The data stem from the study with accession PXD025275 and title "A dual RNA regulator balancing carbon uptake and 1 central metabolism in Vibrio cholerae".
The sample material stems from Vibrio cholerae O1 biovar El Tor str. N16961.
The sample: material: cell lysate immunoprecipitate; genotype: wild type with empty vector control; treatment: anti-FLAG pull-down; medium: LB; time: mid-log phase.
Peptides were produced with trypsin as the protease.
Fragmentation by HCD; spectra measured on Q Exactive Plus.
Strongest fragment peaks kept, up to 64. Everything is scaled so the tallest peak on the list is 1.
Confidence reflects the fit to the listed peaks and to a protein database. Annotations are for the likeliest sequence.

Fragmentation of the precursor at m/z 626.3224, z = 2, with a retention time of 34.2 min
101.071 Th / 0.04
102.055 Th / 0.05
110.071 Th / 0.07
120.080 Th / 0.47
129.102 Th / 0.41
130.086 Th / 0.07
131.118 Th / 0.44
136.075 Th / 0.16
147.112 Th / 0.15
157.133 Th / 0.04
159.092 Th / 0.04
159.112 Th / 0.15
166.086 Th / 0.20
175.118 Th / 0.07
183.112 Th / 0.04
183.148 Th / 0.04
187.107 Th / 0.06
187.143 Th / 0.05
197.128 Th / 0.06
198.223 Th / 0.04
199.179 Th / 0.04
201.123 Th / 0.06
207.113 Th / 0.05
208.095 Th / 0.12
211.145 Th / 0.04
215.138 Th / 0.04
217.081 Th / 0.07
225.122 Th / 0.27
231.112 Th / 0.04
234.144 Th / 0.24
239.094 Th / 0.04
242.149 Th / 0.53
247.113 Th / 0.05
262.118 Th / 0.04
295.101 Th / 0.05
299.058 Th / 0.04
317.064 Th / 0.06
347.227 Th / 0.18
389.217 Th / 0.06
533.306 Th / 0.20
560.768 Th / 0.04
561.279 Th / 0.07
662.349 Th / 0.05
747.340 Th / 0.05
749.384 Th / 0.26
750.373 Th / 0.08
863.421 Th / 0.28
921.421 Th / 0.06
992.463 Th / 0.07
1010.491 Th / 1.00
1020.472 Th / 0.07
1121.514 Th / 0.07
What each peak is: 147.112 = y1 +K | 234.144 = y2 +S | 347.227 = y3 +L | 533.306 = y4 +W | 662.349 = y5 +E | 749.384 = y6 +S | 863.421 = y7 +N | 1010.491 = y8 +F | 242.149 = b2 +IQ | 389.217 = b3 +F | 129.102 = y1-H2O | 130.086 = y1-NH3 | 1121.514 = y9-NH3 | 560.768 = y9-H2O++ | 225.122 = b2-NH3 | 183.112 = internal LS-H2O | 201.123 = internal LS | 217.081 = internal SE | 262.118 = internal FN | 101.071 = immonium Q | 102.055 = immonium E | 120.080 = immonium F | 159.092 = immonium W
Suggested sequence: IQFNSEWLSK
Match confidence: confident
Formula: C58H86N14O17
Mass error: +0.6 ppm
Share of listed intensity explained: 66%
Backbone bonds with an ion: 8 of 9
From protein: Tyrosine--tRNA ligase 2 (tyrS2, Q9KU92)
Protein positions: 119-128
Species: Vibrio cholerae
Measured neutral mass: 1250.630 Da